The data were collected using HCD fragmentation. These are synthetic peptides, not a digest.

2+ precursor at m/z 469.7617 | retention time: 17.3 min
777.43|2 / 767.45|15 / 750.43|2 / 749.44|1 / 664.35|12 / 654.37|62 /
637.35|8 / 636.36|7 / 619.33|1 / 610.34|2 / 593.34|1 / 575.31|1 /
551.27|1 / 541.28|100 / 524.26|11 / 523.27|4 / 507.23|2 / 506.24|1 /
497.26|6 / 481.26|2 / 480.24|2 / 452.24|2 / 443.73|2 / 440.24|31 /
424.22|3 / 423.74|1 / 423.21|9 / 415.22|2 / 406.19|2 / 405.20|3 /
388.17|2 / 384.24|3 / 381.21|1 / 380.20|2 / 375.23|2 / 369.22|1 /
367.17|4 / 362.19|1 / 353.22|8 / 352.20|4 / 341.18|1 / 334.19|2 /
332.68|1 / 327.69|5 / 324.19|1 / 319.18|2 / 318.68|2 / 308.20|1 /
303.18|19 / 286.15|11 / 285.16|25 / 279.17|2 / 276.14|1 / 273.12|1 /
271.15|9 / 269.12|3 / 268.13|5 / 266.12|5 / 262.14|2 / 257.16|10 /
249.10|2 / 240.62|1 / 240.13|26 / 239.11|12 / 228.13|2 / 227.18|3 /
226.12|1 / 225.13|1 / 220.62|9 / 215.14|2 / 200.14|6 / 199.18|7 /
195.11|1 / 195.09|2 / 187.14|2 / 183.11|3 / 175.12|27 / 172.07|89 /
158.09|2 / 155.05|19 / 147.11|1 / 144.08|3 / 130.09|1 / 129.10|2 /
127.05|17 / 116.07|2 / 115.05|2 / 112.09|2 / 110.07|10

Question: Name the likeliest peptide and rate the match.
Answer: GNLLTHQR, very strong

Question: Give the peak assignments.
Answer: {"H immonium": 110.07, "R-NH3 immonium": 112.09, "a2": 144.08, "b2-NH3": 155.05, "y1-NH3": 158.09, "b2": 172.07, "y1": 175.12, "int(LT-CO)": 187.14, "int(LL-CO)": 199.18, "int(NL-CO)": 200.14, "int(LT)": 215.14, "int(LL)": 227.18, "int(NL)": 228.13, "int(TH)": 239.11, "a3": 257.16, "y4-H2O++": 262.14, "int(HQ)": 266.12, "b3-NH3": 268.13, "y4++": 271.15, "b3": 285.16, "y2-NH3": 286.15, "y2": 303.18, "y5-NH3++": 319.18, "y5++": 327.69, "int(LTH-H2O)": 334.19, "int(LTH)": 352.20, "int(THQ)": 367.17, "y6-H2O++": 375.23, "b4-NH3": 381.21, "y3-NH3": 423.21, "y3": 440.24, "y4-H2O": 523.27, "y4-NH3": 524.26, "y4": 541.28, "y5-NH3": 637.35, "y5": 654.37, "y6-H2O": 749.44, "y6-NH3": 750.43, "y6": 767.45}